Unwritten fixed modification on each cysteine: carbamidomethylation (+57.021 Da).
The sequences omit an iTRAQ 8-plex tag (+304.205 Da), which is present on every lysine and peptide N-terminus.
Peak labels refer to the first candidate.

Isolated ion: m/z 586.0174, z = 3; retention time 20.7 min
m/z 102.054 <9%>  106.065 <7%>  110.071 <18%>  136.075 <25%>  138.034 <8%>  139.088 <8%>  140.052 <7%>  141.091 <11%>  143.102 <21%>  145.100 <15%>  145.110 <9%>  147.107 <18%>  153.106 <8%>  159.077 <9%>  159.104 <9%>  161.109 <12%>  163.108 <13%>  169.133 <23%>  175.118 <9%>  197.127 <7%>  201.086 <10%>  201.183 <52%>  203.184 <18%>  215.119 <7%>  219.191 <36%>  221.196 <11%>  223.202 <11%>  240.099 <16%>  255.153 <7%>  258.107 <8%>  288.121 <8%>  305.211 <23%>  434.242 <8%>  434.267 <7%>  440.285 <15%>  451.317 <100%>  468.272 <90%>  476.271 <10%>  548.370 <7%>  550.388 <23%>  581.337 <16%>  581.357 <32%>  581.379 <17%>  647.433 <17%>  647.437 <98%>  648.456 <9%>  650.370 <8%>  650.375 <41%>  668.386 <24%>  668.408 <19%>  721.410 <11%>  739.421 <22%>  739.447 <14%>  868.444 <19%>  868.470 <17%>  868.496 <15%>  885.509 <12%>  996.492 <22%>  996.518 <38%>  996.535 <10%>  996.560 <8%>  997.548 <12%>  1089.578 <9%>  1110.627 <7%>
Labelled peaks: 451.317 y1 +K, 550.388 y2 +V, 647.437 y3 +P, 468.272 b1 +Y, 581.357 b2 +I, 668.386 b3 +S, 739.421 b4 +A, 868.470 b5 +E, 996.535 b6 +Q, 650.375 b3-H2O, 721.410 b4-H2O, 440.285 a1, 159.077 SA internal, 169.133 PV-CO internal, 197.127 PV internal, 201.086 AE internal, 240.099 EQ-H2O internal, 258.107 EQ internal, 102.054 immonium E, 136.075 immonium Y, 305.211 whole tag
Rank 1: YISAEQLPVK
Match probability: 99%
Modified residues: only the fixed ones
Error: -5.0 ppm
Bonds covered: 9 of 9
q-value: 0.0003
Species: Arachis hypogaea
Measured neutral mass: 1755.030 Da
Order taken from the database: none

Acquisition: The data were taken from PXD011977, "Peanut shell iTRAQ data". Source species: Arachis hypogaea. The sample: run type: fraction series; material: shell; extract: high-pH reversed-phase peptide fraction; itraq channels: mixed treatment conditions. The proteins had been digested by trypsin. The experiment used TripleTOF 5600 as its mass spectrometer.